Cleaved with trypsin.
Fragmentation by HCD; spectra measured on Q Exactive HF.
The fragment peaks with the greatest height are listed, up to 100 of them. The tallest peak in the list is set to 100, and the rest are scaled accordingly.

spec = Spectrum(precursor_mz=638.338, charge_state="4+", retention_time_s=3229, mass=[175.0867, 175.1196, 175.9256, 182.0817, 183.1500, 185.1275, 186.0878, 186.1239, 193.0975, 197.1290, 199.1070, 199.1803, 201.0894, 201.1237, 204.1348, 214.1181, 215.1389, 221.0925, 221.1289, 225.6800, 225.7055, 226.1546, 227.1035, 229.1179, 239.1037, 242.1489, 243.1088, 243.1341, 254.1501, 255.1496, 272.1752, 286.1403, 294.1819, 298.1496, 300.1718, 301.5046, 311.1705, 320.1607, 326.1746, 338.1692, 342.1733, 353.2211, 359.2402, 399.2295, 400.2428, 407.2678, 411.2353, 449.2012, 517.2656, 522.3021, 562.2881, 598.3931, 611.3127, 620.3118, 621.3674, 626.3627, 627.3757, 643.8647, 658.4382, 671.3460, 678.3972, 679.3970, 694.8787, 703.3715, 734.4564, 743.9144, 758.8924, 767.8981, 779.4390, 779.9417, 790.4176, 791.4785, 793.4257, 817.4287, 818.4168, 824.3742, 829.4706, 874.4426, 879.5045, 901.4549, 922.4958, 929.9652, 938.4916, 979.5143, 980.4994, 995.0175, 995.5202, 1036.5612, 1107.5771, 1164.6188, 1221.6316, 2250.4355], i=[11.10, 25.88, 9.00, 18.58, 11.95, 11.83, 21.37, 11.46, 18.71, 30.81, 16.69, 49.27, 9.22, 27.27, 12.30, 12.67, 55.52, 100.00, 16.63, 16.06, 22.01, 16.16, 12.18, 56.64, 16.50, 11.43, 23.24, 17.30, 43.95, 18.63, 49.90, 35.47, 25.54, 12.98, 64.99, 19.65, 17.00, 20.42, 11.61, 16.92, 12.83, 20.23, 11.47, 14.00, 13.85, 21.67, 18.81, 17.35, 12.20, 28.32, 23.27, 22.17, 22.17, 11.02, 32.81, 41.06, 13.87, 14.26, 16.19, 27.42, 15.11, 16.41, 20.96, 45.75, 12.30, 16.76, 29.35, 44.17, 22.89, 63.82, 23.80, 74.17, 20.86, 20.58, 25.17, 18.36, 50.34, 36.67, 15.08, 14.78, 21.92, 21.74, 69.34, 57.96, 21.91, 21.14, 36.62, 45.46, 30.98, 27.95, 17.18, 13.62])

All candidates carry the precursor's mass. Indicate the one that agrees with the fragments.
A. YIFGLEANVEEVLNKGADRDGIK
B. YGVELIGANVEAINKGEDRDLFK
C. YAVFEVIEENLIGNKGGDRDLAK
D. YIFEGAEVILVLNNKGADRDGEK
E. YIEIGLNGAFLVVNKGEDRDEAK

Answer: B, YGVELIGANVEAINKGEDRDLFK.

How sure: firm
Fragment ions:
193.10 → a2+
204.13 → y3++
221.09 → b2+
242.15 → internal IGA
243.11 → internal GAN
286.14 → internal GVE
294.18 → y2+
320.16 → b3+
407.27 → y3+
449.20 → b4+
522.30 → y4+
562.29 → b5+
611.31 → y10++
678.40 → y5+
703.37 → y12++
758.89 → y13-H2O++
767.90 → y13++
793.43 → y6+
817.43 → y14++
874.44 → y15++
901.45 → y16-NH3++
929.97 → y17-NH3++
938.49 → y17++
995.02 → y18++
995.52 → y18++ M+1
1107.58 → y9+
1221.63 → y10+